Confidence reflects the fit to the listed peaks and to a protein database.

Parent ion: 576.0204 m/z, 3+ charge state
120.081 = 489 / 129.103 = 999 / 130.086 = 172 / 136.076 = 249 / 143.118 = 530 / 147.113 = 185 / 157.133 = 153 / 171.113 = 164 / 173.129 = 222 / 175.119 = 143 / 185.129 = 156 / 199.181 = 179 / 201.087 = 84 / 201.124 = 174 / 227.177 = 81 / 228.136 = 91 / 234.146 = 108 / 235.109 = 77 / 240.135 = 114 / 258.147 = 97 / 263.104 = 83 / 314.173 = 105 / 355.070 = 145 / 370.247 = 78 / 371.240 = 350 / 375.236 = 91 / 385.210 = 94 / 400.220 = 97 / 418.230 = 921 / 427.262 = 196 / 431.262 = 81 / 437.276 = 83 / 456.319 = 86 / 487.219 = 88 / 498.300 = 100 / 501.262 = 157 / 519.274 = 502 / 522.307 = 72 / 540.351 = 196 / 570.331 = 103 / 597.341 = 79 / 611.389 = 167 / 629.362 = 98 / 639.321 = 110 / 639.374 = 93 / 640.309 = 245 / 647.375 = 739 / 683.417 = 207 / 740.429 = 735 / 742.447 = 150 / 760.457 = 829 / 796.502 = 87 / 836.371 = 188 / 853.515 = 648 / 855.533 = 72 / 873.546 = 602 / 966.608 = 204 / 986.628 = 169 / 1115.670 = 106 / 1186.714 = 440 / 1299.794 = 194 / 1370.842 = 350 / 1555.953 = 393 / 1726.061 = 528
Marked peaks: 147.11 (y1+ +K); 234.15 (y2+ +S); 418.23 (y4+ +PS); 519.27 (y5+ +T); 647.38 (y6+ +K); 760.46 (y7+ +L); 873.55 (y8+ +L); 437.28 (y8++); 986.63 (y9+ +I); 1115.67 (y10+ +E); 1186.71 (y11+ +A); 1299.79 (y12+ +I); 1370.84 (y13+ +A); 1555.95 (y15+ +GK); 171.11 (b2+ +GI); 228.14 (b3+ +G); 427.26 (b5+ +KA); 540.35 (b6+ +I); 611.39 (b7+ +A); 740.43 (b8+ +E); 853.52 (b9+ +I); 966.61 (b10+ +L); 129.10 (y1-H2O+); 130.09 (y1-NH3+); 400.22 (y4-H2O+); 501.26 (y5-H2O+); 629.36 (y6-H2O+); 742.45 (y7-H2O+); 855.53 (y8-H2O+); 143.12 (a2+); 1726.06 (precursor+); 157.13 (internal AI-CO); 185.13 (internal AI); 199.18 (internal IL-CO); 201.09 (internal AE); 227.18 (internal IL); 314.17 (internal IAE); 370.25 (internal IGKA); 385.21 (internal AIAE); 456.32 (internal LLKT)
ID: GIGKAIAEILLKTPSSK [99%]
Calculated mass: 1725.0400 Da
Precursor mass error: -0.4 ppm
Intensity explained: 76%
Cleavages seen: 14 of 16
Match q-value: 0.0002
Protein: Fma1p (FMA1, A0A1D8PDA4)
Location: 13-29
Organism: Candida albicans
Measured neutral mass: 1725.039 Da

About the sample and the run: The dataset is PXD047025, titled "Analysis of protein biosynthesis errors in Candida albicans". In terms of species, the sample is from Candida albicans. The sample: strain: T0; genotype: wild type; material: cells; medium: YPD; time: exponential phase (OD 1.0-1.5). Digestion protease: trypsin. Acquisition instrument: Q Exactive.